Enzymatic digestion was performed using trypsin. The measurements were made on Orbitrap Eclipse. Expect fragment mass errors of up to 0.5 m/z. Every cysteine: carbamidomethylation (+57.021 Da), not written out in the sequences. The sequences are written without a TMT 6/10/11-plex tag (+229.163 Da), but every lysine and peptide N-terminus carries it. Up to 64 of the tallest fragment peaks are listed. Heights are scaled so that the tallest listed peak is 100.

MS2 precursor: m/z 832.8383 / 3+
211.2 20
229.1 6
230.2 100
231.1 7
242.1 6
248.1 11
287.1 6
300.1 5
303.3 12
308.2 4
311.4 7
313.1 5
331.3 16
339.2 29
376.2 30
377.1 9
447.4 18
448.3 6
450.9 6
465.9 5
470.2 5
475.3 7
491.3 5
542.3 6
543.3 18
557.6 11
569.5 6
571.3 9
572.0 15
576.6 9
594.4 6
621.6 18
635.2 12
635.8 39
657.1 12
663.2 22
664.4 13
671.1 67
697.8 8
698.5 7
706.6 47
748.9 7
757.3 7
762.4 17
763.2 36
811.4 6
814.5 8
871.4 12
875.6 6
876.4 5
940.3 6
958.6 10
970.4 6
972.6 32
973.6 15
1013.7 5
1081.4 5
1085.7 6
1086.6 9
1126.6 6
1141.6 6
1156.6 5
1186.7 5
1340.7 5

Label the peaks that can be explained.
671.1 [b8 2+] | 706.6 [b9 2+] | 635.8 [b7 2+] | 763.2 [b10 2+] | 972.6 [y7] | 543.3 [b3 or y8 2+] | 447.4 [y2] | 762.4 [y5] | 331.3 [b1] | 973.6 [y7 iso1] | 303.3 [a1] | 571.3 [b6 2+] | 450.9 [b4 2+] | 448.3 [y2 iso1] | 1141.6 [b6] | 875.6 [y6] | 1085.7 [y8] | 1340.7 [b8] | 1013.7 [b5]

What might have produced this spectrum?
TPDKLQQAALPIVSEAK
Match probability: 99%

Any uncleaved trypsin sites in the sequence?
1 found, after K4.

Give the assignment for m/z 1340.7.
m/z 1340.7 = b8; the first 8 residues (TPDKLQQA), charge 1+.

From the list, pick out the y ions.
y2, y5, y6, y7 and y8.

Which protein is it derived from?
Chymotrypsinogen B (Ctrb1, Q9CR35), residues 169 to 185.